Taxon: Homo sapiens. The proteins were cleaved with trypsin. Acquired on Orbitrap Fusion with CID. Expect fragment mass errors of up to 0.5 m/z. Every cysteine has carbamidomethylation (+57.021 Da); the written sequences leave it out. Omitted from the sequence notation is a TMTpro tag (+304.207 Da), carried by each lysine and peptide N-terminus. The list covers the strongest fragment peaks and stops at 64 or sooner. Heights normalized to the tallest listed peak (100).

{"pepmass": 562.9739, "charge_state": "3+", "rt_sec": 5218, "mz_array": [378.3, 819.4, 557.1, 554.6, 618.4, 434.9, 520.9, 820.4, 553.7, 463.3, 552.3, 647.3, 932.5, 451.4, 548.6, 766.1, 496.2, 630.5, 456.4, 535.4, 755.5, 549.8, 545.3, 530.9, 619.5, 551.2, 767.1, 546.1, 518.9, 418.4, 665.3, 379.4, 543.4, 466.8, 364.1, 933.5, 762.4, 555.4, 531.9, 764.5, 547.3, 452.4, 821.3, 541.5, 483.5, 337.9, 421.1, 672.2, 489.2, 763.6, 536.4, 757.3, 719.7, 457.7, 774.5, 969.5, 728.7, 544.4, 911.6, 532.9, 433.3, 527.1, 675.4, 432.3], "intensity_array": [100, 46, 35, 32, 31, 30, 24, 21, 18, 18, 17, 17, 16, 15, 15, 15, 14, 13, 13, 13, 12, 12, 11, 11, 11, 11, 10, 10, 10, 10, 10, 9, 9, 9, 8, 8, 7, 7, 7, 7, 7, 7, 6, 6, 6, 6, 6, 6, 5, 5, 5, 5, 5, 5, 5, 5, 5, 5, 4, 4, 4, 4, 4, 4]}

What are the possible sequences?
IAEHLGDSQSLGR [secure]

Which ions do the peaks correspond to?
432.3 y4, 647.3 y6, 762.4 y7, 819.4 y8, 932.5 y9, 466.8 y9^2, 535.4 y10^2, 418.4 b1, 618.4 b3, 755.5 b4, 378.3 b4^2, 434.9 b5^2, 463.3 b6^2, 520.9 b7^2, 557.1 precursor-H2O^3, 619.5 b3 M+1, 820.4 y8 M+1, 933.5 y9 M+1

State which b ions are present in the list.
b1, b3, b4, b5, b6 and b7.

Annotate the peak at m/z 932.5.
m/z 932.5, ion y9, the last 9 residues (LGDSQSLGR), charge 1+.